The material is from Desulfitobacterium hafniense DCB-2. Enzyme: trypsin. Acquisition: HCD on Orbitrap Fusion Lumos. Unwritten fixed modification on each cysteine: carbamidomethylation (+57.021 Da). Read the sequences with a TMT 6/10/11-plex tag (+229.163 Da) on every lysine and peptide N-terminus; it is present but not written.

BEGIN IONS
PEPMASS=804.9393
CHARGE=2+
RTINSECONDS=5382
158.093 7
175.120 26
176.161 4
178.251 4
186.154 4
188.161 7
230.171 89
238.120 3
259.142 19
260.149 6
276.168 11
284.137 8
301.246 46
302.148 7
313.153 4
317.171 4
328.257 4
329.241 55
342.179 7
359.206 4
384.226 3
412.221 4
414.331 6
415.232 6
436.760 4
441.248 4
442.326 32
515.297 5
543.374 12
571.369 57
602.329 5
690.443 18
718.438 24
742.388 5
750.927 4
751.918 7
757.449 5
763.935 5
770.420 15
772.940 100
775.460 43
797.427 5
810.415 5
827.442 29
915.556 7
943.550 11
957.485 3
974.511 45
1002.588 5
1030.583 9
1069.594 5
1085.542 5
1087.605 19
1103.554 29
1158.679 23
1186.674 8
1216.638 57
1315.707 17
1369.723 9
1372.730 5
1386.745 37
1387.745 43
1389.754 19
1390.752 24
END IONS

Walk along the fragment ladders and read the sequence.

The neutral mass of the precursor (m/z 804.9393, 2+) is 1607.864 Da.

b series, N-terminal end first, starting from the mass of a proton (1.007):
b1 329.241: +328.234 = V with the terminal +229.16
b2 442.326: +113.085 = L/I
b3 571.369: +129.043 = E
b4 718.438: +147.069 = F
b5 775.460: +57.022 = G
b7 943.550: +168.090 = a gap that could be A + P
b8 1030.583: +87.033 = S
b9 1087.605: +57.022 = G
b10 1186.674: +99.069 = V
The gap from the last b ion to the whole peptide (MH+, less water) is 404.19, which corresponds to an unresolved gap

Together the steps give VLEFG{168.090}SGV{404.19}, with each open stretch written as its mass. I and L are not distinguished.

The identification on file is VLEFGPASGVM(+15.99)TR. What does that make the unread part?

168.090 = PA (calculated 168.090)
404.19 = M(+15.99)TR (calculated 404.184)
Calculated mass 1607.854 Da; observed 1607.864 Da.

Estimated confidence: firm, 99%
Fragment assignments: [(158.09, "y1-NH3"), (175.12, "y1"), (230.17, "whole tag"), (259.14, "y2-NH3"), (276.17, "y2"), (301.25, "a1"), (313.15, "int(GPAS)"), (329.24, "b1"), (359.21, "y3-CH4SO"), (412.22, "int(PASGV)"), (414.33, "a2"), (442.33, "b2"), (515.30, "y5-CH4SO"), (543.37, "a3"), (571.37, "b3"), (602.33, "y6-CH4SO"), (690.44, "a4"), (718.44, "b4"), (757.45, "b5-H2O"), (770.42, "y8-CH4SO"), (772.94, "p-CH4SO++"), (775.46, "b5"), (827.44, "y9-CH4SO"), (915.56, "a7"), (943.55, "b7"), (974.51, "y10-CH4SO"), (1002.59, "a8"), (1030.58, "b8"), (1069.59, "b9-H2O"), (1087.61, "b9"), (1103.55, "y11-CH4SO"), (1158.68, "a10"), (1186.67, "b10"), (1216.64, "y12-CH4SO"), (1315.71, "b11-H2O")]